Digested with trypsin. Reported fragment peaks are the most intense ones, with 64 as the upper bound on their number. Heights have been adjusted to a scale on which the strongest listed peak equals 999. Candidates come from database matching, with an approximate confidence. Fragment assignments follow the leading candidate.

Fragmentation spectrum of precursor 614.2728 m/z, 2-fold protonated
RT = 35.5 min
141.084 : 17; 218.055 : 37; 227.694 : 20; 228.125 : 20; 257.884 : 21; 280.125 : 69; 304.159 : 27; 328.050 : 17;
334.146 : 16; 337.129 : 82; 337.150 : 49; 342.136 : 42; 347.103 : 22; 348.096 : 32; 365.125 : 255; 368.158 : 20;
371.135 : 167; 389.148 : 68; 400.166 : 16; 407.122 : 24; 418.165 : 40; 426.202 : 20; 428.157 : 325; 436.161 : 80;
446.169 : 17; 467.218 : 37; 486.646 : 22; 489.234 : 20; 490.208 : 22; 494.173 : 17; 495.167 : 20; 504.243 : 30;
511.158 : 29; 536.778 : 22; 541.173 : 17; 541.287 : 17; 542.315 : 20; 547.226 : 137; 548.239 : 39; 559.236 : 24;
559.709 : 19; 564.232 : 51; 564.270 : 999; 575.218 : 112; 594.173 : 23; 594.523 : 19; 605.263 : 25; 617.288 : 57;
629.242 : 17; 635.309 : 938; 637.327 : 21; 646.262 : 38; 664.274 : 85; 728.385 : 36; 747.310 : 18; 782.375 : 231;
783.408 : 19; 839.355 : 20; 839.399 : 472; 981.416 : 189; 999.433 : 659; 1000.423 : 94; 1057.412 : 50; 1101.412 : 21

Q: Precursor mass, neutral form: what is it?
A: 1226.531 Da, from (m/z − 1.00728) × 2.

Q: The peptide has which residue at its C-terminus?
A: R, that is, arginine.

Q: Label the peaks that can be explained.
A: {"304.16": "y_2", "365.13": "internal C[+57.0215]GF", "371.14": "b_3-H2O", "389.15": "b_3", "428.16": "b_4-H2O", "436.16": "internal C[+57.0215]GFA", "446.17": "b_4", "467.22": "y_3", "564.27": "y_4", "575.22": "b_5-H2O", "605.26": "parent-H2O²⁺", "617.29": "y_5-H2O", "635.31": "y_5", "646.26": "b_6-H2O", "664.27": "b_6", "782.38": "y_6", "839.40": "y_7", "981.42": "y_8-H2O", "999.43": "y_8"}

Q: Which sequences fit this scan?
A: EVC[+57.0215]GFAPYER [0.99]

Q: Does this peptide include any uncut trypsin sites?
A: There are none.

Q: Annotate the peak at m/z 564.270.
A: The signal at m/z 564.270 corresponds to y_4, namely the last 4 residues (PYER), charge 1+.

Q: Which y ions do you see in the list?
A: y2, y3, y4, y5, y6, y7 and y8.